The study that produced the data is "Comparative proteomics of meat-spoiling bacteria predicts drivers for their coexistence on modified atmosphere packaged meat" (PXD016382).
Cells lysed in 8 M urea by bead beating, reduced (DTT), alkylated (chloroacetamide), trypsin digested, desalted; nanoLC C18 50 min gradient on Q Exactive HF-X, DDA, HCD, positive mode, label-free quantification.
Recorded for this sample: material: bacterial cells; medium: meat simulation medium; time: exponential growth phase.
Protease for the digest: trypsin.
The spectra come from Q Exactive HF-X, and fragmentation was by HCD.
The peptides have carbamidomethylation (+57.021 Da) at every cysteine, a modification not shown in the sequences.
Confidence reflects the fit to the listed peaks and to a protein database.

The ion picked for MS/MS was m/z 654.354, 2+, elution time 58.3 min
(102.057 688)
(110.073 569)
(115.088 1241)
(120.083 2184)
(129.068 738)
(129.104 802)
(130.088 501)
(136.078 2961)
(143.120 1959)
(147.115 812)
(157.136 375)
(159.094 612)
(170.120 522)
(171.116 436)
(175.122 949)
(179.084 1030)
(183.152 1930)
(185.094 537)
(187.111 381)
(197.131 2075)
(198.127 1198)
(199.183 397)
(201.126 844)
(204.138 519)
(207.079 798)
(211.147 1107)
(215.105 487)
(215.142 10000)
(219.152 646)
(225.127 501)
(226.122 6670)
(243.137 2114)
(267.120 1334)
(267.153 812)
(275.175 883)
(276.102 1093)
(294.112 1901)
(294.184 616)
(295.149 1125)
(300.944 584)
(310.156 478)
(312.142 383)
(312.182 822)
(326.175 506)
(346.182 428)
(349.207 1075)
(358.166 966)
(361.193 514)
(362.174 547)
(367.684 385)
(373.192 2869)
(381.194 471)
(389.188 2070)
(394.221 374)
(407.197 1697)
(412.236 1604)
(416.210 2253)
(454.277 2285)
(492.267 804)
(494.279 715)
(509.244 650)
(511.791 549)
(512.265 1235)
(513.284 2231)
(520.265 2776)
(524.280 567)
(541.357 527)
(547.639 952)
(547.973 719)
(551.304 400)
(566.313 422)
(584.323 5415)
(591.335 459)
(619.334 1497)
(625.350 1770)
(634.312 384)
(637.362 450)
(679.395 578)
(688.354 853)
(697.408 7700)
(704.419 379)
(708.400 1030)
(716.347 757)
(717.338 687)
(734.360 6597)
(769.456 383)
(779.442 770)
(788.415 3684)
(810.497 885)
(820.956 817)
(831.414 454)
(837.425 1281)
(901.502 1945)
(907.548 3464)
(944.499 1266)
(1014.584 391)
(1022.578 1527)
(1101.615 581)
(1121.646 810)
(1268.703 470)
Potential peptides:
* (carb)-YSLLYLAEHR (confidence 80%)
Precursor neutral mass: 1306.693 Da
Identified fragments: 788.42 [y6+]; 136.08 [immonium Y]; 389.19 [b3-H2O+]; 901.50 [y7+]; 294.11 [b2+]; 625.35 [y5+]; 407.20 [b3+]; 512.27 [y4+]; 276.10 [b2-H2O+]; 179.08 [a1+]; 175.12 [y1+]; 312.18 [y2+]; 207.08 [b1+]; 102.06 [immonium E]; 1101.62 [y9+]; 110.07 [immonium H]; 1014.58 [y8+]